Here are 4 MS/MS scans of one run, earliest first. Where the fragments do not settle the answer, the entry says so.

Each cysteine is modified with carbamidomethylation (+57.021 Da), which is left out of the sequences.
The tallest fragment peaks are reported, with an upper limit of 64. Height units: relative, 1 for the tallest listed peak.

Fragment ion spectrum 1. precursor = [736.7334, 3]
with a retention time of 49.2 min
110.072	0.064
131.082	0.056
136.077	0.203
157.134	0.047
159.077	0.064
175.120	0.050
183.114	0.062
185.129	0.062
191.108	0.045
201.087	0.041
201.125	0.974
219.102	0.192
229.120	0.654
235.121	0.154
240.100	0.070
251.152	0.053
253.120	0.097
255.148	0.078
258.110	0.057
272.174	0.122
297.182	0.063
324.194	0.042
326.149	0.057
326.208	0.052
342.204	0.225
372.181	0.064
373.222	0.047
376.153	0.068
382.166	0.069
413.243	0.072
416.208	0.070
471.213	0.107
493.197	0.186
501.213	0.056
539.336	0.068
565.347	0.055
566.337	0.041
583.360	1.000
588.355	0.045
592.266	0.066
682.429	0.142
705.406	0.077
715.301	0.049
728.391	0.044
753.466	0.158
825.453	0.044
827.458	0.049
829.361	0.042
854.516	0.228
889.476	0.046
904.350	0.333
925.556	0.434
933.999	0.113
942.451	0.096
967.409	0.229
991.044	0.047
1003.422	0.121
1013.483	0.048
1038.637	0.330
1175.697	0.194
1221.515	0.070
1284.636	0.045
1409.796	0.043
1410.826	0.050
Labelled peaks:
y1	175.120
y2	272.174
y3	373.222
y5	583.360
y6	682.429
y7	753.466
y8	854.516
y9	925.556
y10	1038.637
y11	1175.697
y11^2+	588.355
y13^2+	705.406
y17^2+	933.999
b2	229.120
b3	342.204
b4	413.243
y2-17	255.148
y5-18	565.347
y5-17	566.337
y15-17^2+	825.453
y16-18^2+	889.476
b3-18	324.194
a2	201.125
internal-LA-28	157.134
internal-LA	185.129
internal-AE	201.087
internal-PH	235.121
internal-EQ-18	240.100
internal-HL	251.152
internal-EQ	258.110
internal-PHH	372.181
immonium H	110.072
Call: DLLAEQQ[Deamidated]PHHLATAVPLTPR [weak]; DLLAEQ[Deamidated]QPHHLATAVPLTPR [weak]
From protein: Endonuclease/exonuclease/phosphatase family domain-containing protein 1 (EEPD1, Q7L9B9)

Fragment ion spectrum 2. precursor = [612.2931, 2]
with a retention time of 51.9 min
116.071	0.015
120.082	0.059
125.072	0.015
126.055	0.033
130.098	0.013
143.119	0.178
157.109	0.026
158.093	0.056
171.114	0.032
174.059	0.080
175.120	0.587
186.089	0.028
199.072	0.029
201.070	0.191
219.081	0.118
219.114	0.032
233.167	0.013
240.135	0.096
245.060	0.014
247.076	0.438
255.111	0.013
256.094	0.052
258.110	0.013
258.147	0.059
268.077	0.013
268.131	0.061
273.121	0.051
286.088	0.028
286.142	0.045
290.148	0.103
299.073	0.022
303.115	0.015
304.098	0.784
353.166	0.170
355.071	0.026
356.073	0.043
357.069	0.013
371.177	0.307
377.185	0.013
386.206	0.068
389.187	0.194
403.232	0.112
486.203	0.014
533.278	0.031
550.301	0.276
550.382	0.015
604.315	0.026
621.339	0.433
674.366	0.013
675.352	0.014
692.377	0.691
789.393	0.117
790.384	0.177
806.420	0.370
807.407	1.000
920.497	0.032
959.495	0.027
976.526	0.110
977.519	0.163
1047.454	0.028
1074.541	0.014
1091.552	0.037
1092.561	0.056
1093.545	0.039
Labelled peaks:
y1	175.120
y2	290.148
y3	403.232
y4	550.301
y5	621.339
y6	692.377
y7	807.407
y8	920.497
y9	977.519
b2	247.076
b3	304.098
y1-18	157.109
y1-17	158.093
y2-17	273.121
y3-17	386.206
y4-17	533.278
y5-17	604.315
y6-18	674.366
y6-17	675.352
y7-18	789.393
y7-17	790.384
y9-18	959.495
b3-18	286.088
a2	219.081
internal-GI-28	143.119
internal-GI	171.114
internal-AF	219.114
internal-N[Deamidated]AA	258.110
internal-DGI	286.142
immonium F	120.082
Call: MDGIN[Deamidated]AAFLDR [very strong]
Precursor mass error: +5.2 ppm
From protein: Endonuclease/exonuclease/phosphatase family domain-containing protein 1 (EEPD1, Q7L9B9)

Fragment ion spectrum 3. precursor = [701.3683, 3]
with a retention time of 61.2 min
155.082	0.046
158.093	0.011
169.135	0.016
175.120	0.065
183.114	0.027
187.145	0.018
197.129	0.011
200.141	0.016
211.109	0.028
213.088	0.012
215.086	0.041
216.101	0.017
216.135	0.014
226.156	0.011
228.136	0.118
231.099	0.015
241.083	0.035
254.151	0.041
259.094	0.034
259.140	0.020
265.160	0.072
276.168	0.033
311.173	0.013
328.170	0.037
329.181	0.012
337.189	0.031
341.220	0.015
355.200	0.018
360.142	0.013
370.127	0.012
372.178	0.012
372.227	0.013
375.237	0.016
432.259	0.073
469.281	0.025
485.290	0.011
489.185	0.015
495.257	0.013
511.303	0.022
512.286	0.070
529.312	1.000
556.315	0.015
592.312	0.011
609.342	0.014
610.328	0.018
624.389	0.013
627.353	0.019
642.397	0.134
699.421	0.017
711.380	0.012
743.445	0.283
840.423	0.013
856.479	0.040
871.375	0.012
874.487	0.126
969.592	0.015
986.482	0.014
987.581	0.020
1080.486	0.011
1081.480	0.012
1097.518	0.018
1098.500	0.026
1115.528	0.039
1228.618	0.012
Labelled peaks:
y1	175.120
y2	276.168
y3	375.237
y4	432.259
y5	529.312
y5^2+	265.160
y6	642.397
y7	743.445
y7^2+	372.227
y8	874.487
y9	987.581
b2	228.136
b3	341.220
b5	556.315
b6	627.353
b9	986.482
b10	1115.528
b11	1228.618
y1-17	158.093
y2-17	259.140
y5-18	511.303
y5-17	512.286
y6-18	624.389
y8-18	856.479
b2-17	211.109
b6-18	609.342
b6-17	610.328
b8-17	840.423
b10-18	1097.518
b10-17	1098.500
a2	200.141
internal-PG	155.082
internal-TE-18	213.088
internal-NT	216.101
internal-TE	231.099
internal-EE-18	241.083
internal-PGV	254.151
internal-EE	259.094
internal-PGVT	355.200
internal-TEE	360.142
internal-EEL	372.178
internal-TEEE	489.185
Call: LNINTATEEELMTLPGVTR [very strong]
Precursor mass error: +5.0 ppm
From protein: Endonuclease/exonuclease/phosphatase family domain-containing protein 1 (EEPD1, Q7L9B9)

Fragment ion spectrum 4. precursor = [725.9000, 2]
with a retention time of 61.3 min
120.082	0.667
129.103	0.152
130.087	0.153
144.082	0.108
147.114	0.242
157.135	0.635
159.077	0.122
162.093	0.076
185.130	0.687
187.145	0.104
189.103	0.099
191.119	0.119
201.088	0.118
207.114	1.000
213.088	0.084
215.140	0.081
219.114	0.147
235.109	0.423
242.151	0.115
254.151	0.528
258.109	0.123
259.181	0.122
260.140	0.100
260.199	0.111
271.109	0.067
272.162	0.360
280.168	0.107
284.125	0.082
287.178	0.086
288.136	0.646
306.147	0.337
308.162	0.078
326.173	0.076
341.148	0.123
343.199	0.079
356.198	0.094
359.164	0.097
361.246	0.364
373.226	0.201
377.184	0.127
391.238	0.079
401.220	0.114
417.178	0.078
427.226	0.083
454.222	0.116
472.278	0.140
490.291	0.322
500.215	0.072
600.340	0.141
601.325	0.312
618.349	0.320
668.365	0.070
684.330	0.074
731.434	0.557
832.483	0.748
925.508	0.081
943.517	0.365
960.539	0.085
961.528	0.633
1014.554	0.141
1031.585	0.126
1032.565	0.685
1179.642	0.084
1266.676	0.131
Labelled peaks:
y1	147.114
y2	260.199
y3	361.246
y4	490.291
y5	618.349
y6	731.434
y7	832.483
y8	961.528
y9	1032.565
y10	1179.642
y11	1266.676
b2	185.130
b3	272.162
y1-18	129.103
y1-17	130.087
y4-18	472.278
y5-18	600.340
y5-17	601.325
y8-18	943.517
y9-18	1014.554
b3-18	254.151
b4-18	401.220
a2	157.135
internal-AS	159.077
internal-TL-28	187.145
internal-FA-28	191.119
internal-AQ[Deamidated]	201.088
internal-SF-28	207.114
internal-TL	215.140
internal-FA	219.114
internal-SF	235.109
internal-LQ	242.151
internal-QE	258.109
internal-ASF-18	288.136
internal-ASF	306.147
internal-TLQ	343.199
internal-ASFA	377.184
immonium F	120.082
Call: LASFAQ[Deamidated]TLQETLK [very strong]
Precursor mass error: +9.6 ppm
From protein: Endonuclease/exonuclease/phosphatase family domain-containing protein 1 (EEPD1, Q7L9B9)

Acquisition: Species sampled: Homo sapiens. The sample was digested using trypsin. Note that fragmentation was by HCD.